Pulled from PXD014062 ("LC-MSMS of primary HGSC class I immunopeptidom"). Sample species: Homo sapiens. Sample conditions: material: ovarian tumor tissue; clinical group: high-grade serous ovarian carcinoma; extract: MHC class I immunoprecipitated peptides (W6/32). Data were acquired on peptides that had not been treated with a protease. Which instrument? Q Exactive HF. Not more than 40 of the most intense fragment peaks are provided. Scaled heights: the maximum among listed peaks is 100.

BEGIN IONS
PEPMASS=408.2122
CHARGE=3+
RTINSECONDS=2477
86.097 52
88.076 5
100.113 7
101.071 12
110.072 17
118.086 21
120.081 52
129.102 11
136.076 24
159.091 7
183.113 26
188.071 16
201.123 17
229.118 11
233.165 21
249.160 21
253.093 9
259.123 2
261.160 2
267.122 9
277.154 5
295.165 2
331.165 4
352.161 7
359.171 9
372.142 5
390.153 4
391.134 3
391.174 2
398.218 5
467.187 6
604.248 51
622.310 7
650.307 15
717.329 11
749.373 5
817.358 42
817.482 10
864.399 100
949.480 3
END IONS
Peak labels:
864.40,b7
86.10,imm L/I
120.08,imm F
233.17,a2
118.09,y1
110.07,imm H
650.31,b5
101.07,imm Q
229.12,y2-NH3
253.09,internal HD
352.16,internal DHV
622.31,a5
467.19,internal DHVD
398.22,b3
749.37,b6
390.15,internal HDH
261.16,b2
Best hit: FLHDHVDLQV
Chance of being right: 0.99
Molecular formula: C56H83N15O16; Calculated mass: 1221.6142 Da; Error: +0.4 ppm; Matched intensity: 54%; Cleavages seen: 6 of 9; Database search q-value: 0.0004; Protein match: Eukaryotic translation initiation factor 4 gamma 2 (EIF4G2, P78344); Organism: Homo sapiens; Precursor neutral mass: 1221.615 Da; Residues the ladder does not order: F1-L2, D4-H5, L8-Q9